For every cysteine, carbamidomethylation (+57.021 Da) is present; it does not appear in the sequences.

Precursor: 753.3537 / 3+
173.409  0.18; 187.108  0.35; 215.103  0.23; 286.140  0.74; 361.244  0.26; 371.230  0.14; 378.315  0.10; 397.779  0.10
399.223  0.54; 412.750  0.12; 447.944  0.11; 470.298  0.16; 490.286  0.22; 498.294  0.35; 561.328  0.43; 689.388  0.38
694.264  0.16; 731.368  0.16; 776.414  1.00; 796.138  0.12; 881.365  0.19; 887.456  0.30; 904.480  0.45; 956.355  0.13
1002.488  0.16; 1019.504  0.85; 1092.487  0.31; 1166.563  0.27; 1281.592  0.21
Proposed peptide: N[+0.9840]VAIVYDSNDFDQSQAETLK (98%)
Modified residues: deamidation on N1; Monoisotopic mass: 2257.0386 Da; Precursor error: +0.3 ppm; Neutral mass: 2257.039 Da; Order taken from the database: N1-V2, Y6-N9, T18-K20
Annotation:
173.409  0.18 (?); 187.108  0.35 (a2); 215.103  0.23 (b2); 286.140  0.74 (b3); 361.244  0.26 (y3); 371.230  0.14 (a4); 378.315  0.10 (?); 397.779  0.10 (?)
399.223  0.54 (b4); 412.750  0.12 (?); 447.944  0.11 (?); 470.298  0.16 (a5); 490.286  0.22 (y4); 498.294  0.35 (b5); 561.328  0.43 (y5); 689.388  0.38 (y6)
694.264  0.16 (?); 731.368  0.16 (?); 776.414  1.00 (y7); 796.138  0.12 (?); 881.365  0.19 (?); 887.456  0.30 (y8-NH3); 904.480  0.45 (y8); 956.355  0.13 (?)
1002.488  0.16 (y9-NH3); 1019.504  0.85 (y9); 1092.487  0.31 (b10); 1166.563  0.27 (y10); 1281.592  0.21 (y11)

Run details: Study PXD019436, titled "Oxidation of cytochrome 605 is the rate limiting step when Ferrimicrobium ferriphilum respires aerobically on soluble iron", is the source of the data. Source organism: Ferrimicrobium acidiphilum DSM 19497. Recorded for this sample: strain: DSM 19497; material: cells. Proteolysis: trypsin. Mass spectrometer Orbitrap Fusion, fragmentation HCD.